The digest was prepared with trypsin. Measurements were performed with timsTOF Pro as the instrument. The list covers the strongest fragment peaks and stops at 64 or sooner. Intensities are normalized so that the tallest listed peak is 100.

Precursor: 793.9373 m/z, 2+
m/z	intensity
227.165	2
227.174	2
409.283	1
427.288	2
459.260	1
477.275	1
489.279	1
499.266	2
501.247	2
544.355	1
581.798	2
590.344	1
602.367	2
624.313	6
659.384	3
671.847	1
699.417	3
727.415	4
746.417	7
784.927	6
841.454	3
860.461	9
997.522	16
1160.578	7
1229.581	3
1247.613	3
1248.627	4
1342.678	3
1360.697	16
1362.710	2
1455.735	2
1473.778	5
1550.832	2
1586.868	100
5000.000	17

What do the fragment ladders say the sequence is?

A precursor at m/z 793.9373 with charge 2+ means a neutral mass of 1585.860 Da.

y ions read from the C-terminal end; the starting point is water plus a proton (19.018):
y ion 489.279: +470.261 = an unread stretch
y ion 602.367: +113.088 = L/I
y ion 659.384: +57.017 = G
y ion 746.417: +87.033 = S
y ion 860.461: +114.044 = N
y ion 997.522: +137.061 = H
y ion 1160.578: +163.056 = Y
y ion 1247.613: +87.035 = S
y ion 1360.697: +113.084 = L/I
y ion 1473.778: +113.081 = L/I
Beyond the last y ion, up to the whole peptide (MH+): 113.09 = L/I

Series: b; read from: N-terminus; start: a proton (1.007):
b2 227.174: +226.167 = possibly L/I + L/I
b4 427.288: +200.114 = maybe L/I + S, or T + V; order not shown
b5 590.344: +163.056 = Y
b6 727.415: +137.071 = H
b7 841.454: +114.039 = N

Combined: LLLSYHNSGL<470.261>. These steps give only the mass of each gap. Read L as L or I.

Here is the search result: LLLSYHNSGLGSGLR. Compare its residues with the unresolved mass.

470.261 = GSGLR (calculated 470.260)
The peptide's calculated mass is 1585.858 Da.

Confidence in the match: 99%
Peak identities: 227.174 b2 | 409.283 b4-H2O | 427.288 b4 | 477.275 LLSY internal | 489.279 y5 | 499.266 y10²⁺ | 501.247 LSYH internal | 590.344 b5 | 602.367 y6 | 624.313 y12²⁺ | 659.384 y7 | 671.847 y13-H2O²⁺ | 699.417 a6 | 727.415 b6 | 746.417 y8 | 784.927 parent-H2O²⁺ | 841.454 b7 | 860.461 y9 | 997.522 y10 | 1160.578 y11 | 1229.581 y12-H2O | 1247.613 y12 | 1248.627 y12 iso1 | 1342.678 y13-H2O | 1360.697 y13 | 1473.778 y14 | 1586.868 parent